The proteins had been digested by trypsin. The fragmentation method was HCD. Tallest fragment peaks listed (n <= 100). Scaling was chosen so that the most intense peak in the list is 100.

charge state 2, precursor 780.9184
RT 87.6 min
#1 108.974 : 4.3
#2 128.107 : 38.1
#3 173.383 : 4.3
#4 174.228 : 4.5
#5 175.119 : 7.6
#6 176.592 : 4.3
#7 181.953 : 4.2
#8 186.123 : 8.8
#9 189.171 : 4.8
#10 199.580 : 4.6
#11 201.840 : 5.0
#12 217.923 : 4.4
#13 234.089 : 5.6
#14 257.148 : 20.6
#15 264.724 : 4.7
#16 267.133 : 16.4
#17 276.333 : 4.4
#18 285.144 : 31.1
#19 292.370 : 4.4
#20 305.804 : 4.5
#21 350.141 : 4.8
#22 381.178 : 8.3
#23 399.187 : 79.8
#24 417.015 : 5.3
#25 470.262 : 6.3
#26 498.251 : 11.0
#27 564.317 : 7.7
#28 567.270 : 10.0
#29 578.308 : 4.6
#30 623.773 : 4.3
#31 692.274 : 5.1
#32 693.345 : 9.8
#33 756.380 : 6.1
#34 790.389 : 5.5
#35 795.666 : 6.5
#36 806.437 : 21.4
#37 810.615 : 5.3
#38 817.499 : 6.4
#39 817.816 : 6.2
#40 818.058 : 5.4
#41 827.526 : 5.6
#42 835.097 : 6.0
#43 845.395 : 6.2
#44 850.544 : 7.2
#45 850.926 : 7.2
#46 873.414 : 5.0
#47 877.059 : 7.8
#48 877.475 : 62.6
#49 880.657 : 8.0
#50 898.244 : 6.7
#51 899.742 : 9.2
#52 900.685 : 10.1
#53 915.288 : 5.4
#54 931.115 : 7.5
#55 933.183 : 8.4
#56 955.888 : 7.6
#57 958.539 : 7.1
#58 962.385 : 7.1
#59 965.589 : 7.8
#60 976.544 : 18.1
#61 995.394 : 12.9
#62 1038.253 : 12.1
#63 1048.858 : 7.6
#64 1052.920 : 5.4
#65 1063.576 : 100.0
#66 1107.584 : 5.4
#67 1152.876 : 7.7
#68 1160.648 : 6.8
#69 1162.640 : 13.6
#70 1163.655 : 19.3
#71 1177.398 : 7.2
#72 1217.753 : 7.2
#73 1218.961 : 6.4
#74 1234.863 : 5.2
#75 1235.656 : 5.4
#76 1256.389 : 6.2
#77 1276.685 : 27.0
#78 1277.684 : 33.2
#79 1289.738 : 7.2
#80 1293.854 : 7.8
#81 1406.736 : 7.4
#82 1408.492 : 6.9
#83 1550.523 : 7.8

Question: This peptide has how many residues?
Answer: 13 amino acid residues.

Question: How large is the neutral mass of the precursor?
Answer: 1559.822 Da. Working: subtract the proton mass 1.00728 from the m/z, then multiply by 2.

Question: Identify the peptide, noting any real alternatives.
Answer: {"(+42.01)-LENVSVALEFLER": "99%"}

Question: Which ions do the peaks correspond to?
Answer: 128.107 is a1 | 175.119 is y1 | 257.148 is a2 | 267.133 is b2-H2O | 285.144 is b2 | 381.178 is b3-H2O | 399.187 is b3 | 470.262 is a4 | 498.251 is b4 | 564.317 is y4 | 567.270 is b5-H2O | 806.437 is y6 | 877.475 is y7 | 958.539 is y8-H2O | 976.544 is y8 | 1063.576 is y9 | 1162.640 is y10 | 1276.685 is y11 | 1277.684 is y11 M+1